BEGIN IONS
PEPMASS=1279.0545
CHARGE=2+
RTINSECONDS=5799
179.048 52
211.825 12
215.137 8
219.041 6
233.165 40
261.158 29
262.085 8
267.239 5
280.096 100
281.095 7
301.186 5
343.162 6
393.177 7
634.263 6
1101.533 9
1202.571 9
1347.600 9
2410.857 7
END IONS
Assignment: FLLDNPYTHTYSYSC[+57.0215]SGSAITC[+57.0215] 0.90
Modifications: carbamidomethylation on C15 and carbamidomethylation on C22
Molecular formula: C112H161N27O38S2
Error: +0.3 ppm
Matched intensity: 85%
Bond coverage: 6 of 21
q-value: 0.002
Specificity: one end was not made by the enzyme
Stretches of unproven order: F1-L2, L3-H9, Y11-A19
Peak assignments: 179.048 (y1), 215.137 (int IT), 233.165 (a2), 261.158 (b2), 262.085 (y2-H2O), 280.096 (y2), 281.095 (y2 M+1), 343.162 (int LDN), 393.177 (y3), 1101.533 (b9), 1202.571 (b10)

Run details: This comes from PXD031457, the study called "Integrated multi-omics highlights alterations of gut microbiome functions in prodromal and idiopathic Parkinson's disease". Sample conditions: organism: human gut metagenome; material: feces. The digestion used trypsin. For these measurements the instrument was Q Exactive HF.